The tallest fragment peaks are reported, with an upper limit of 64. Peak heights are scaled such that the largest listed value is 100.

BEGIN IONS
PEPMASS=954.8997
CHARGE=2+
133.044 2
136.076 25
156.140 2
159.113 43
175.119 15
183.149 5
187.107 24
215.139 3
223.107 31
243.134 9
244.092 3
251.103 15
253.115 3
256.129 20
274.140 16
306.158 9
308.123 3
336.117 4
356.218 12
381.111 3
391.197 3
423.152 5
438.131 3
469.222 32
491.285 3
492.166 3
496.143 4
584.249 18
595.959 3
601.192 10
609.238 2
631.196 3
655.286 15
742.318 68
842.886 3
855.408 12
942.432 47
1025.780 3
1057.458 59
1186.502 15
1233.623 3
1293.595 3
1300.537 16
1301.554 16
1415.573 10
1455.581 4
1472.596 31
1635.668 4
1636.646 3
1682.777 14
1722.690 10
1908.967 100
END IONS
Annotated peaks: 742.32 is y6; 1057.46 is y9; 942.43 is y8; 159.11 is a2; 469.22 is y3; 223.11 is int(SY-CO); 1472.60 is y13; 136.08 is imm Y; 187.11 is b2; 256.13 is b3-H2O; 584.25 is y4; 274.14 is b3; 1300.54 is y11; 1186.50 is y10; 175.12 is y1; 251.10 is int(SY); 655.29 is y5; 855.41 is y7; 1722.69 is y15; 1415.57 is y12; 306.16 is y2; 423.15 is int(SYGD); 336.12 is int(YGD); 1635.67 is y14; 244.09 is int(NE); 308.12 is int(SYG)
Peptide: SVSYGDNEDSLSADYMR (prob. 0.99)
Modified residues: none; Theoretical neutral mass: 1907.7843 Da; Error: +0.3 ppm; Matched intensity: 71%; Measured neutral mass: 1907.785 Da

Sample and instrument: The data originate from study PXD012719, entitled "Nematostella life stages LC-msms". In terms of species, the sample is from Nematostella vectensis. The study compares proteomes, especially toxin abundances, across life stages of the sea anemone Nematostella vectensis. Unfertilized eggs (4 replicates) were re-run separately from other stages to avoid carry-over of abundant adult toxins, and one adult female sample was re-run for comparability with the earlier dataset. Digestion protease: trypsin. Instrument used: Q Exactive. Fragment peaks have been charge-reduced to 1+ wherever their charge could be determined.